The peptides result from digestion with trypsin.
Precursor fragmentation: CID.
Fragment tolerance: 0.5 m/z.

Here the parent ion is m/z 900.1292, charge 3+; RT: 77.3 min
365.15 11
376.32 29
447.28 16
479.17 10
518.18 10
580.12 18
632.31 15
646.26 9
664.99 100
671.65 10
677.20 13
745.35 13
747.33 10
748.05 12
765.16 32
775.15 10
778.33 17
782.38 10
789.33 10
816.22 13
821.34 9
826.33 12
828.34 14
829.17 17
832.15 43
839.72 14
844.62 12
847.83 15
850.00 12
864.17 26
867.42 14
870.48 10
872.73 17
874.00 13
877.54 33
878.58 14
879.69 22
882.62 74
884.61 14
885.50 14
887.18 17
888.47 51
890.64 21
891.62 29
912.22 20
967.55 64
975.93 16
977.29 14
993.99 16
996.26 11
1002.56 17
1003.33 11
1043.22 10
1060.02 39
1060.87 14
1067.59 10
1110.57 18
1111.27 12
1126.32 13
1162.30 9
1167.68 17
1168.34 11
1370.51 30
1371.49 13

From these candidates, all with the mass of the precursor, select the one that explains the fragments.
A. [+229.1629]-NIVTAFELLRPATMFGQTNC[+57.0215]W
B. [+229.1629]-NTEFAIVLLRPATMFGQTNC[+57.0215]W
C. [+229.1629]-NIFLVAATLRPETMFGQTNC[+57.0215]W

The peptide is [+229.1629]-NIFLVAATLRPETMFGQTNC[+57.0215]W (C). Matched b and y ions: 14 for A, 14 for B and 18 for C.

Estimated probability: 99%
Peak identities:
ion	m/z
y2	365.15
y3	479.17
y4	580.12
b10++	664.99
y6	765.16
b12++	778.33
b5	816.22
b13++	828.34
y7	912.22
b15++	967.55
b16++	996.26
y8	1043.22
b17++	1060.02
b18++	1110.57
y9-H2O	1126.32
b19++	1167.68
y11	1370.51
y11 isotope	1371.49